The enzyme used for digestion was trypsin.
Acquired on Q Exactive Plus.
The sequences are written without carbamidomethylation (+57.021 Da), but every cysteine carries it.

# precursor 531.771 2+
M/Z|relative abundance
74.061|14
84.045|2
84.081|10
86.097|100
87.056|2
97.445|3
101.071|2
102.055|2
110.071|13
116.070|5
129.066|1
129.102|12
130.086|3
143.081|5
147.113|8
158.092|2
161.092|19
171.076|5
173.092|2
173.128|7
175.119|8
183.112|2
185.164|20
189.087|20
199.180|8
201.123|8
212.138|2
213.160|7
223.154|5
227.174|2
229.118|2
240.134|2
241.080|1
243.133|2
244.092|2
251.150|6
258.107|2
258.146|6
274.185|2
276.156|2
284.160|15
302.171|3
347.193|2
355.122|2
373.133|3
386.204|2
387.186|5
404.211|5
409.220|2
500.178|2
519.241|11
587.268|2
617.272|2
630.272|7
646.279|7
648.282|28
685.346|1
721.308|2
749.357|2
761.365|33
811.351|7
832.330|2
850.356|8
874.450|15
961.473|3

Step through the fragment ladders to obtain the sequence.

The precursor at m/z 531.771, charge 2+, has a neutral mass of 1061.527 Da.

With water plus a proton (19.018) as the starting point, the y ladder from the C-terminus reads:
y1 147.113: +128.095 = K
y2 276.156: +129.043 = E
y3 404.211: +128.055 = Q
y4 519.241: +115.030 = D
y5 648.282: +129.041 = E
y6 761.365: +113.083 = L/I
y7 874.450: +113.085 = L/I
y8 961.473: +87.023 = S
Delta mass, final y ion to intact peptide (MH+): 101.06 = T

Reading the b ions from the N-terminus, with a proton (1.007) as the start:
b2 189.087: +188.080 = a gap that could be G + M, or S + T
b3 302.171: +113.084 = L/I

The spectrum matches TSLLEDQEK, whose calculated mass is 1061.524 Da. The ladders do not distinguish L from I.

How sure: 99%
Peak annotations: a1 at 74.061 | immonium E-H2O at 84.045 | immonium K-NH3 at 84.081 | immonium L/I at 86.097 | immonium Q at 101.071 | immonium E at 102.055 | y1-H2O at 129.102 | y1-NH3 at 130.086 | y1 at 147.113 | a2 at 161.092 | b2-H2O at 171.076 | internal SL-CO at 173.128 | internal SL-H2O at 183.112 | b2 at 189.087 | internal LL-CO at 199.180 | internal SL at 201.123 | internal LL at 227.174 | internal LE at 243.133 | internal DQ at 244.092 | internal QE at 258.107 | y2-H2O at 258.146 | y2 at 276.156 | b3-H2O at 284.160 | b3 at 302.171 | internal EDQ-H2O at 355.122 | internal EDQ at 373.133 | y3-H2O at 386.204 | y3-NH3 at 387.186 | y3 at 404.211 | y4 at 519.241 | y5-H2O at 630.272 | y5 at 648.282 | y6 at 761.365 | y7 at 874.450 | y8 at 961.473